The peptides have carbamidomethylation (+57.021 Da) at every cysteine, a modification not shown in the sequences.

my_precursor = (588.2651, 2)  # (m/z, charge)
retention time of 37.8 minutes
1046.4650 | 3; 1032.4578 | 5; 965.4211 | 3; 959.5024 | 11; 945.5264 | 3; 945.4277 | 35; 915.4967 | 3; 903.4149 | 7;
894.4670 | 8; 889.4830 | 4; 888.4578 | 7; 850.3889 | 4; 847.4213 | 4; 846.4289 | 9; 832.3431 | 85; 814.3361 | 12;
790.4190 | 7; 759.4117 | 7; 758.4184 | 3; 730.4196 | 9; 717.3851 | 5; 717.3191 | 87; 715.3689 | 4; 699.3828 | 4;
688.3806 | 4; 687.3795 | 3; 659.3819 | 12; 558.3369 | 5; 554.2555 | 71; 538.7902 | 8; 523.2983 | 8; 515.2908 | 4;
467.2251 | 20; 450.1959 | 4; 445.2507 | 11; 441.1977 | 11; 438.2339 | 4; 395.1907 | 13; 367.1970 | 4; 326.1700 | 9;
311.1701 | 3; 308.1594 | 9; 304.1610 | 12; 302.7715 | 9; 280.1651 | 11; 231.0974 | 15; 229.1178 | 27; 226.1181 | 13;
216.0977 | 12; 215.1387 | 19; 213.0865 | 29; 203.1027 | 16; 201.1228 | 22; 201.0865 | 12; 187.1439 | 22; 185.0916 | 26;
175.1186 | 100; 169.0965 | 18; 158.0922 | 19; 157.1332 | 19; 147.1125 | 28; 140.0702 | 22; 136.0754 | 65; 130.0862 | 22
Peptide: ETLDYSYER
Probability: 0.99
Alternative assignments: -
Mods: none; Molecular formula: C51H74N12O20; Calculated mass: 1174.5142 Da; Share of listed intensity explained: 63%
Ion assignments: [(136.08, "imm Y"), (158.09, "y1-NH3"), (175.12, "y1"), (187.14, "int(TL-CO)"), (201.12, "int(LD-CO)"), (203.10, "a2"), (213.09, "b2-H2O"), (215.14, "int(TL)"), (229.12, "int(LD)"), (231.10, "b2"), (304.16, "y2"), (326.17, "b3-H2O"), (441.20, "b4-H2O"), (450.20, "y3-NH3"), (467.23, "y3"), (554.26, "y4"), (717.32, "y5"), (814.34, "y6-H2O"), (832.34, "y6"), (945.43, "y7")]

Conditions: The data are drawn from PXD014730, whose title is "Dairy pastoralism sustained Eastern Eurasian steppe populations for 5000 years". Recorded for this sample: organism: Homo sapiens (ancient); material: dental calculus; extract: demineralized, SP3 protein extraction. Enzyme used for proteolysis: trypsin. Tandem mass spectra were obtained on Q Exactive.